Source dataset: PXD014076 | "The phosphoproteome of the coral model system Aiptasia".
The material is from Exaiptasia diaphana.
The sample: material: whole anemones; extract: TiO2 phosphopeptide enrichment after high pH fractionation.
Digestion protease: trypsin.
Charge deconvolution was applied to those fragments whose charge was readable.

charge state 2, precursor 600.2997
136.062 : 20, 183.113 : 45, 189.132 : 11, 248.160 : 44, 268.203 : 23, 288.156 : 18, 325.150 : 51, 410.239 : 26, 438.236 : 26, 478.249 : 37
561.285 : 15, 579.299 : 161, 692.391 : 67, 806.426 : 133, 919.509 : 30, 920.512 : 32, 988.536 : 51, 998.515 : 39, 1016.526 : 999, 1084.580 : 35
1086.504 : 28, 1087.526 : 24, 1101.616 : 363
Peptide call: IS(ph)LNITTETK (near certain, 99%)
Formula: C48H87N12O21P; Theoretical neutral mass: 1198.5846 Da; Error: +0.2 ppm; Protein: Uncharacterized protein (A0A913WSA4); Organism: Exaiptasia diaphana
Annotation: 579.299 is y5+, 806.426 is y7+, 988.536 is y9-H3PO4+, 183.113 is b2-H3PO4+, 248.160 is y2+, 478.249 is y4+, 920.512 is y8+ iso1, 919.509 is y8+, 1086.504 is y9+, 410.239 is b4-H3PO4+, 1087.526 is y9+ iso1, 561.285 is y5-H2O+